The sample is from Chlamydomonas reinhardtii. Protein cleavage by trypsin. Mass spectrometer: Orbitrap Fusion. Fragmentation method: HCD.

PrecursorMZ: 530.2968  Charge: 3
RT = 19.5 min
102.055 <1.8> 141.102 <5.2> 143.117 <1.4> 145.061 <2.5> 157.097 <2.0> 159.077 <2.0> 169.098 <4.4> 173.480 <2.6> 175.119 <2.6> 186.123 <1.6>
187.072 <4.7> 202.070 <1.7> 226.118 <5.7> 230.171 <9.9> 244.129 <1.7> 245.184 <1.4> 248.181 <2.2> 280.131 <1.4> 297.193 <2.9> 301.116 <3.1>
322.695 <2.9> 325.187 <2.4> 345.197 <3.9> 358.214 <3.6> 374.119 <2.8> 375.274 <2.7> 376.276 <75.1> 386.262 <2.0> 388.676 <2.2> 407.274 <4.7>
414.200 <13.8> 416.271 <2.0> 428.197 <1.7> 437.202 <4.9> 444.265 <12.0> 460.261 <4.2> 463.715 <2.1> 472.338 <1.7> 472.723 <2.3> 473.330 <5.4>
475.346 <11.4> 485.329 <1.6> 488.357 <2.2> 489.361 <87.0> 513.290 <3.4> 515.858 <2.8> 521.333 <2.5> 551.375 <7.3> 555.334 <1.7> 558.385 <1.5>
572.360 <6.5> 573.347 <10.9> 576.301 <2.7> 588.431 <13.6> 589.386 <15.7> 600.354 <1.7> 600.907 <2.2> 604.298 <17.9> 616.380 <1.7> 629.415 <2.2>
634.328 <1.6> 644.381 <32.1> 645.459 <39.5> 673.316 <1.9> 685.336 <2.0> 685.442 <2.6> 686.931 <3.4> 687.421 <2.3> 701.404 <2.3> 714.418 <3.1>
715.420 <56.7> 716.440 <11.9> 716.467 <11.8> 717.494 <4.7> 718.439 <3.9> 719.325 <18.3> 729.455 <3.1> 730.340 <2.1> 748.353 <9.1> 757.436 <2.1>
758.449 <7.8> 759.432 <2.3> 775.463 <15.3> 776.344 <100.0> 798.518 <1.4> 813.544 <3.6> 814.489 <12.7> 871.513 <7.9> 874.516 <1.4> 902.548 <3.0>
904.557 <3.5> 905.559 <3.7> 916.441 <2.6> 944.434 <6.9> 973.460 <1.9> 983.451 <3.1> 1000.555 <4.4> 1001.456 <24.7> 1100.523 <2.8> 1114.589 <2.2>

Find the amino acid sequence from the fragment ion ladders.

The precursor ion at m/z 530.2968 carries charge 3+, so its neutral mass is 1587.869 Da.

We read the y series from the C-terminus, starting from water plus a proton (19.018):
y1 376.276: +357.258 = K(+229.16)
y2 489.361: +113.085 = L/I
y3 588.431: +99.070 = V
y 813.544: +225.113 = possibly P + Q
What is left from the last y ion to MH+: 775.33 = residues left unassigned

b ladder from the N-terminus, baseline proton = 1.007:
b1 345.197: +344.190 = D with the terminal +229.16
b2 444.265: +99.068 = V
b3 604.298: +160.033 = C(+57.02)
b4 719.325: +115.027 = a mass that would fit D
b5 776.344: +57.019 = G
b7 944.434: +168.090 = possibly A + P
b8 1001.456: +57.022 = G
b9 1100.523: +99.067 = V
Step from the last b ion to MH+ less water: 470.34 = possibly K(+229.16) + L/I

Putting the steps together: [+229.1629]-DVC[+57.0215][gap 115.027]G[gap 168.090]GVLK[+229.1629]. This is not a full sequence. Mass does not tell L from I, so L stands for either.

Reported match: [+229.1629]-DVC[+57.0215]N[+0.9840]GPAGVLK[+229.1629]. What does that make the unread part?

The gap of 115.027 is N[+0.9840], calculated 115.027.
The gap of 168.090 is PA, calculated 168.090.
The peptide's calculated mass is 1587.870 Da.

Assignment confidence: 99%
Ions assigned: 141.102 PA-CO internal, 157.097 GV internal, 169.098 PA internal, 226.118 GPA internal, 230.171 intact tag, 245.184 y(2)²⁺, 325.187 PAGV internal, 345.197 b(1), 376.276 y(1), 407.274 y(6)²⁺, 416.271 a(2), 444.265 b(2), 472.338 y(2)-NH3, 489.361 y(2), 576.301 a(3), 588.431 y(3), 604.298 b(3), 719.325 b(4), 748.353 a(5), 776.344 b(5), 813.544 y(6), 916.441 a(7), 944.434 b(7), 973.460 a(8), 983.451 b(8)-H2O, 1001.456 b(8), 1100.523 b(9)